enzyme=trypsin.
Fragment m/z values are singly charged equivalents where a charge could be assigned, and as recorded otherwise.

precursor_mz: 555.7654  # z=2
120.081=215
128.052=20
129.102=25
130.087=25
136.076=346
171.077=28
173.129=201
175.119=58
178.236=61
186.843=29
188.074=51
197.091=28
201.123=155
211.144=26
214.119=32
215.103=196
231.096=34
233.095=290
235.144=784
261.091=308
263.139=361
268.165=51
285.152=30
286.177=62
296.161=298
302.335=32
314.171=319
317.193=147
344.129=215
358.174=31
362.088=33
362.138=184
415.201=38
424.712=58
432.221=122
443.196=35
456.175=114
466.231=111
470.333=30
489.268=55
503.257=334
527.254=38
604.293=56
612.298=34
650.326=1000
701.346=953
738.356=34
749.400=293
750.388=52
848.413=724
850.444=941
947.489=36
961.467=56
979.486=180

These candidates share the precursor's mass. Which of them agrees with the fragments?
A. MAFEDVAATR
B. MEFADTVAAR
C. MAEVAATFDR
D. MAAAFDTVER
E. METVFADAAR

Candidate E, METVFADAAR. Matched fragment ions of the b and y series: 2 for A, 5 for B, 2 for C, 2 for D and 10 for E.

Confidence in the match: almost certain
Annotated peaks: immonium F 120.081, int(TV-CO) 173.129, y1 175.119, int(TV) 201.123, int(ET) 231.096, a2 233.095, b2 261.091, y3 317.193, b3-H2O 344.129, b3 362.138, y4 432.221, b4-H2O 443.196, y5 503.257, y6 650.326, y7 749.400, y8 850.444, y9-H2O 961.467, y9 979.486